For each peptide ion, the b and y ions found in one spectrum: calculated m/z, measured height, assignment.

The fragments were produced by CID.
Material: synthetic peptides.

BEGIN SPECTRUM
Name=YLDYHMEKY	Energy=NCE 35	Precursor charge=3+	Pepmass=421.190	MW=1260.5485
#mz  Relative intensity (%)  label
182.081  31  y1
220.113  1  y3++
277.155  11  b2
285.633  1  y4++
310.176  5  y2
346.656  4  b5++
354.163  7  y5++
392.182  12  b3
412.176  41  b6++
435.694  21  y6++
439.219  2  y3
476.697  2  b7++
493.208  100  y7++
540.745  9  b8++
549.750  72  y8++
555.245  1  b4
570.259  6  y4
707.318  3  y5
END SPECTRUM

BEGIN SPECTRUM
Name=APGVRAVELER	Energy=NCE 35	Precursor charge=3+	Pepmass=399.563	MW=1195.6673
#mz  Relative intensity (%)  label
169.097  8  b2
326.200  5  b7++
390.722  8  b8++
417.246  3  y3
436.751  3  y7++
481.288  5  b5
514.796  100  y9++
546.288  5  y4
563.322  23  y10++
END SPECTRUM

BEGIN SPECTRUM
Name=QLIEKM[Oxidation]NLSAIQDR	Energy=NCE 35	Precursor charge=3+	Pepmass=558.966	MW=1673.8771
#mz  Relative intensity (%)  label
175.119  4  y1
242.150  8  b2
345.182  8  y6++
418.204  29  y3
437.229  4  b7++
484.277  12  b4
493.771  29  b8++
531.289  100  y4
532.264  25  y9++
537.287  21  b9++
596.311  12  y10++
602.326  38  y5
629.347  8  b11++
660.832  33  y11++
689.358  100  y6
717.375  58  y12++
END SPECTRUM

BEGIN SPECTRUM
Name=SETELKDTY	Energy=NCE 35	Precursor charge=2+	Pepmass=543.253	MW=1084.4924
#mz  Relative intensity (%)  label
182.081  26  y1
217.082  44  b2
283.129  8  y2
318.130  9  b3
398.156  5  y3
402.193  1  b7++
435.216  22  y7++
447.172  13  b4
452.717  20  b8++
499.737  1  y8++
526.251  36  y4
560.256  12  b5
639.335  38  y5
688.351  9  b6
768.377  22  y6
803.378  11  b7
869.425  100  y7
904.426  67  b8
END SPECTRUM

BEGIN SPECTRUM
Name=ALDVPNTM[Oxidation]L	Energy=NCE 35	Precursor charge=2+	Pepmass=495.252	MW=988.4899
#mz  Relative intensity (%)  label
185.128  1  b2
279.137  1  y2
300.155  9  b3
380.185  2  y3
399.224  51  b4
591.281  100  y5
610.320  1  b6
690.349  1  y6
711.367  1  b7
805.376  2  y7
858.403  7  b8
END SPECTRUM

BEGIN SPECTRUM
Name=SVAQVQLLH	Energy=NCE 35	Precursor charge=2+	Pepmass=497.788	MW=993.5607
#mz  Relative intensity (%)  label
156.077  9  y1
187.108  33  b2
258.145  10  b3
269.161  9  y2
369.219  5  y6++
382.245  30  y3
386.203  16  b4
404.737  100  y7++
454.272  2  y8++
485.272  22  b5
510.303  32  y4
609.372  49  y5
613.330  14  b6
726.414  5  b7
737.430  20  y6
808.468  97  y7
839.499  9  b8
END SPECTRUM